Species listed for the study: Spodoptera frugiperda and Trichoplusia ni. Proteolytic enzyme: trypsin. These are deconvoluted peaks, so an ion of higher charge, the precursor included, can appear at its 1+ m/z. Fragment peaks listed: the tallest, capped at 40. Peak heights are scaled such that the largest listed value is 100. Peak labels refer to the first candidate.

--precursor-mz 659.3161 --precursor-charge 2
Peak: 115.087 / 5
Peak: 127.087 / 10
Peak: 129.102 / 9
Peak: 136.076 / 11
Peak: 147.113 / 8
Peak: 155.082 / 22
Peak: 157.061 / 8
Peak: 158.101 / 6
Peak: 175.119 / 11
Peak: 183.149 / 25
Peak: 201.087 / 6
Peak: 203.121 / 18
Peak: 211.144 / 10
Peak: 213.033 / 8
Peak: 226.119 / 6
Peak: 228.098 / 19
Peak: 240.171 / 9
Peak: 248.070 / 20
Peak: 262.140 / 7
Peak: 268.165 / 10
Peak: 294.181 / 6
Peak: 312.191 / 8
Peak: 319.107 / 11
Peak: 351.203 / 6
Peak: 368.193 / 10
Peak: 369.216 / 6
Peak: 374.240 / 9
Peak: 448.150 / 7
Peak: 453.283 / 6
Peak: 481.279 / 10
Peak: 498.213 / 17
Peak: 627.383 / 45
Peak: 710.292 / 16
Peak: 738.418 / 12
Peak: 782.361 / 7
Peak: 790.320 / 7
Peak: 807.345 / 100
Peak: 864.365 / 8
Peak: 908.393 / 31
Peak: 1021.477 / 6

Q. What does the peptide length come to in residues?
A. A total of 12 residues.

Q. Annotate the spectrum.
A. {"a_2": 115.087, "Imm-Y": 136.076, "y_1": 175.119, "internal AGP": 226.119, "internal GPI": 268.165, "internal PIT-H2O": 294.181, "internal PIT": 312.191, "internal GPIT": 369.216, "y_3": 498.213, "y_5": 710.292, "y_6-NH3": 790.320, "y_6": 807.345, "y_7": 908.393, "y_8": 1021.477}

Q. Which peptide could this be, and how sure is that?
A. AAGPITPPDC(+57.02)YR, 0.99

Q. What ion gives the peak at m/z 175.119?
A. The signal at m/z 175.119 corresponds to y_1, namely the last residue (R), charge 1+.

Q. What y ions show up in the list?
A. y1, y3, y5, y6, y7 and y8.

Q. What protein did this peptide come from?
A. SFRICE_032943 (SFRICE_032943, A0A2H1WSC3, Spodoptera frugiperda), residues 253 to 264 (not unique: other genes encoding it, 2).